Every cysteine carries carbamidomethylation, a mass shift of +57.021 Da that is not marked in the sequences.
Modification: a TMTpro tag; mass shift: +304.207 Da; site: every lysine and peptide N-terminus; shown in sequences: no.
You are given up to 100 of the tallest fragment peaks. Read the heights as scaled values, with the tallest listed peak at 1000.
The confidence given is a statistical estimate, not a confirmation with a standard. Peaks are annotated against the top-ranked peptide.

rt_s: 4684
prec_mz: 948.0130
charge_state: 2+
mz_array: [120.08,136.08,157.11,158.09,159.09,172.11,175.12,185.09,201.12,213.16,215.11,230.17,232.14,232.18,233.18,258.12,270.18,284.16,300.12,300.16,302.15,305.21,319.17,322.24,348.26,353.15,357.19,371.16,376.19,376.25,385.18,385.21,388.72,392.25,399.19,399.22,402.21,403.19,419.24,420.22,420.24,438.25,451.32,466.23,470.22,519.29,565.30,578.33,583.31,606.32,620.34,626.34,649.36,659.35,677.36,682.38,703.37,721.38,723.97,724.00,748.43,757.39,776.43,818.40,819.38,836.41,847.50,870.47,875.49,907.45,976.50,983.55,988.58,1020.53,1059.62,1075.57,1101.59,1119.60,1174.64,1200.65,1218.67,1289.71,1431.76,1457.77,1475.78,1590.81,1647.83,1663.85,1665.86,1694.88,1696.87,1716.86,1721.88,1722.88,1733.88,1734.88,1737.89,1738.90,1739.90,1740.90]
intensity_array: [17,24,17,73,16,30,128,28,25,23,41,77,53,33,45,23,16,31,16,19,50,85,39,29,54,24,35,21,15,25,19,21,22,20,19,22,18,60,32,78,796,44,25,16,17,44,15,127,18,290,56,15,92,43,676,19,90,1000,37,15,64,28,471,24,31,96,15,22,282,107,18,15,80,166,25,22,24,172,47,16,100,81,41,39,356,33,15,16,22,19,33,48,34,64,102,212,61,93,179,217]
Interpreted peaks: y1+ 175.12; y2+ 232.14; y3+ 319.17; y4+ 420.22; y5+ 519.29; y6+ 620.34; y7+ 721.38; y8+ 836.41; y9+ 907.45; y10+ 1020.53; y11+ 1119.60; y12+ 1218.67; y13+ 1289.71; b1+ 420.24; b2+ 606.32; b3+ 677.36; b4+ 776.43; b5+ 875.49; b6+ 988.58; b7+ 1059.62; b8+ 1174.64; y1-H2O+ 157.11; y1-NH3+ 158.09; y2-NH3+ 215.11; y3-NH3+ 302.15; y4-H2O+ 402.21; y4-NH3+ 403.19; y7-H2O+ 703.37; y8-H2O+ 818.40; y8-NH3+ 819.38; y11-H2O+ 1101.59; y12-H2O+ 1200.65; b3-H2O+ 659.35; a1+ 392.25; a2+ 578.33; a3+ 649.36; a4+ 748.43; a5+ 847.50; int. TV 201.12; int. VL 213.16; int. WA 258.12; int. AVV 270.18; int. LAD 300.16; int. WAV 357.19; int. VLAD 399.22; W immonium 159.09; whole tag 305.21
Proposed peptides:
1) DWAVVLADTTVTSGR | 99%
Theoretical neutral mass: 1894.0121 Da
Error: -0.3 ppm
Intensity explained: 70%
Protein's organism: Rattus norvegicus
Order taken from the database: none

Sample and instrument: The sample originates from Rattus norvegicus. Sample details: material: whole brain. Proteins were digested with trypsin. Acquisition details: instrument Orbitrap Fusion, fragmentation HCD.